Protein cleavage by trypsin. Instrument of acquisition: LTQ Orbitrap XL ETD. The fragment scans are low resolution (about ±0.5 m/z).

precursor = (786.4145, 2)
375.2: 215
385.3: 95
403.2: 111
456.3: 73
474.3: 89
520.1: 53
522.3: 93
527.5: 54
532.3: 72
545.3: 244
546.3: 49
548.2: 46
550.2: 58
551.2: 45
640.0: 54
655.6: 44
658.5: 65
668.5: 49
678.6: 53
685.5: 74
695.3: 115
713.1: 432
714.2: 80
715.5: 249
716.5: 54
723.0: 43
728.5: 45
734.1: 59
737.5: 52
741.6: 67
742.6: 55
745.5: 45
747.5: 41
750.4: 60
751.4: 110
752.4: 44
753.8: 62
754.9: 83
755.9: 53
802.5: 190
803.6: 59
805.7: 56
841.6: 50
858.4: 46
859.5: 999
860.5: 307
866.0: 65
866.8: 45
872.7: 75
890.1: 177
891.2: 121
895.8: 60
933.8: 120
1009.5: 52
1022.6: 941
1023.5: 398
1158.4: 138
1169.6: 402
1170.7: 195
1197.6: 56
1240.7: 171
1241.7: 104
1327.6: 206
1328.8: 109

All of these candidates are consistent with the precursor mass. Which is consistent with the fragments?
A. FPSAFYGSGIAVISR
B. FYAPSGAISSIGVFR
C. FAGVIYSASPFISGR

It is A, FPSAFYGSGIAVISR. Per candidate, the matched b and y ions number 15 for A, 2 for B and 3 for C.

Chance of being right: 99%
Assigned peaks:
mz,ion
375.2,y3
474.3,y4
545.3,y5
658.5,y6
715.5,y7
802.5,y8
859.5,y9
1022.6,y10
1169.6,y11
1240.7,y12
1327.6,y13
403.2,b4
550.2,b5
1197.6,b12
456.3,y4-H2O
841.6,y9-H2O
385.3,b4-H2O
532.3,b5-H2O
695.3,b6-H2O
1009.5,b10-H2O
522.3,a5
685.5,a6
713.1,y14 2+ or b6
546.3,y5 iso1
716.5,y7 iso1
803.6,y8 iso1
860.5,y9 iso1
1023.5,y10 iso1
1170.7,y11 iso1
1241.7,y12 iso1
1328.8,y13 iso1